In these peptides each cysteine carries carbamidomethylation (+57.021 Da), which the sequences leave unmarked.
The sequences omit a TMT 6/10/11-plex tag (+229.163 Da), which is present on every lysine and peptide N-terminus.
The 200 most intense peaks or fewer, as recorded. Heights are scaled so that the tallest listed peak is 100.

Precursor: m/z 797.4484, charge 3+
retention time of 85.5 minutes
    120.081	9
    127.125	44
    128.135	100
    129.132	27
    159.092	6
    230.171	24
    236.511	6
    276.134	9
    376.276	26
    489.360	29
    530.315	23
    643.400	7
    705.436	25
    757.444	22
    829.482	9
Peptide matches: {"SVNLNAQNNFQILTDIK": "highly likely"}
Elemental formula: C100[13C]8H178N26[15N]2O32
Calculated mass: 2389.3371 Da
Intensity explained: 94%
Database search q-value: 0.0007
Protein match: Complement C3a.1 precursor (c3a.1, A0A8M1P7C1)
Position in protein: 72-88
Order taken from the database: S1-N3, A6-L13, T14-D15
What each peak is:
mz,ion
376.276,y1
489.360,y2
705.436,y4
530.315,b3
643.400,b4
757.444,b5
276.134,internal FQ
120.081,imm. F
230.171,intact tag
127.125,reporter ion
128.135,reporter ion
129.132,reporter ion

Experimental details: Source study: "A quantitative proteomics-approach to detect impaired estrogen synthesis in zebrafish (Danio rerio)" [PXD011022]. Organism of origin: Danio rerio. The proteins had been digested by trypsin. For these measurements the instrument was Q Exactive.